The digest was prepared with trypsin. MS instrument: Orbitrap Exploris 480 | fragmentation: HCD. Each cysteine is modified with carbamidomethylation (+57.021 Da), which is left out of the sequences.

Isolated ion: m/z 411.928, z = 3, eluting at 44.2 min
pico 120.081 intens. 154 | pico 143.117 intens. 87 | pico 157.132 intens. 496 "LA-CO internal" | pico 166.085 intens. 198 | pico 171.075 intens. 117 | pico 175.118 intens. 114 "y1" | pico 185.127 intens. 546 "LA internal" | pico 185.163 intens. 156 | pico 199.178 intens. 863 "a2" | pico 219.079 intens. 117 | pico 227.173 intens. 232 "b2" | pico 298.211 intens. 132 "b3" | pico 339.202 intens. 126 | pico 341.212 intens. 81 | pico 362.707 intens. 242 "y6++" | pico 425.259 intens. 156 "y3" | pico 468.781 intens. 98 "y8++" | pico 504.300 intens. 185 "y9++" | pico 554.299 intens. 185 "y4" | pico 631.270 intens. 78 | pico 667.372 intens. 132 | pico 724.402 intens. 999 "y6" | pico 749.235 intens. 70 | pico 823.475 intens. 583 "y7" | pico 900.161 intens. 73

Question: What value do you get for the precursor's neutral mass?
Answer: 1232.762 Da, which is the difference m/z − 1.00728 multiplied by 3.

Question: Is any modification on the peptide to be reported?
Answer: None to report.

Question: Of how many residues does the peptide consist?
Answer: Residue count: 11.

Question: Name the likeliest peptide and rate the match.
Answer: LLALVGLEHLR, almost certain, 99%

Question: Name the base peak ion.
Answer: The ion y6 accounts for m/z 724.402: the last 6 residues (GLEHLR), charge 1+.

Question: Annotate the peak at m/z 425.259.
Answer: At m/z 425.259 the ion is y3, which denotes the last 3 residues (HLR), charge 1+.

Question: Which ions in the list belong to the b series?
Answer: b2 and b3.

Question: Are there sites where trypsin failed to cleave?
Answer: No missed cleavages.